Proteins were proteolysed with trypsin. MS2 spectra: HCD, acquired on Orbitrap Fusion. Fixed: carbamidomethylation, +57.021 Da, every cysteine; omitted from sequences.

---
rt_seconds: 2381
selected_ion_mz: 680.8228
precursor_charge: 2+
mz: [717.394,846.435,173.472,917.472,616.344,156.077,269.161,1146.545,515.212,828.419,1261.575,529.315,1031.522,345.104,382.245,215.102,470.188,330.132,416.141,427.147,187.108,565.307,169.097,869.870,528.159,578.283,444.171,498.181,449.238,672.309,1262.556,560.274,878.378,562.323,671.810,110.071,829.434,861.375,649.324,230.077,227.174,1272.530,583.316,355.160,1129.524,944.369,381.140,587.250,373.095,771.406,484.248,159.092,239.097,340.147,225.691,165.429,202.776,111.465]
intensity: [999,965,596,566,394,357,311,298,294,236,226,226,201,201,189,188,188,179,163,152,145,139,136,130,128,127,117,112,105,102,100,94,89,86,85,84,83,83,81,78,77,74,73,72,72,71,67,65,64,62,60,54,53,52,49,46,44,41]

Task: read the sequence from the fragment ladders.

Converting the precursor at m/z 680.8228 (2+) to neutral mass gives 1359.631 Da.

y series from the C-terminal end, starting value H2O + H+ (19.018):
y1 156.077: +137.059 = H
y2 269.161: +113.084 = L/I
y3 382.245: +113.084 = L/I
y4 529.315: +147.070 = F
y5 616.344: +87.029 = S
y6 717.394: +101.050 = T
y7 846.435: +129.041 = E
y8 917.472: +71.037 = A
y9 1031.522: +114.050 = N
y10 1146.545: +115.023 = D
y11 1261.575: +115.030 = D
Going from the last y ion to the whole peptide (MH+): 99.06 = V

We read the b series from the N-terminus, starting from a proton (1.007):
b2 215.102: +214.095 = possibly D + V (order not shown)
b3 330.132: +115.030 = D
b4 444.171: +114.039 = N
b5 515.212: +71.041 = A

With a calculated mass of 1359.631 Da, VDDNAETSFIIH is the matched peptide. Caveat: nothing in these steps tells L from I.

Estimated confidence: secure, 99%
Explained peaks:
- imm(H), 110.07
- y1, 156.08
- a2, 187.11
- b2, 215.10
- internal-II, 227.17
- internal-DN, 230.08
- y2, 269.16
- b3, 330.13
- internal-DDN, 345.10
- y3, 382.25
- internal-DDNA, 416.14
- b4-NH3, 427.15
- b4, 444.17
- internal-TSFI, 449.24
- b5-NH3, 498.18
- b5, 515.21
- y4, 529.32
- y5, 616.34
- p-H2O^2, 671.81
- p-NH3^2, 672.31
- y6, 717.39
- y7-H2O, 828.42
- y7, 846.44
- y8, 917.47
- y9, 1031.52
- y10-NH3, 1129.52
- y10, 1146.55
- y11, 1261.58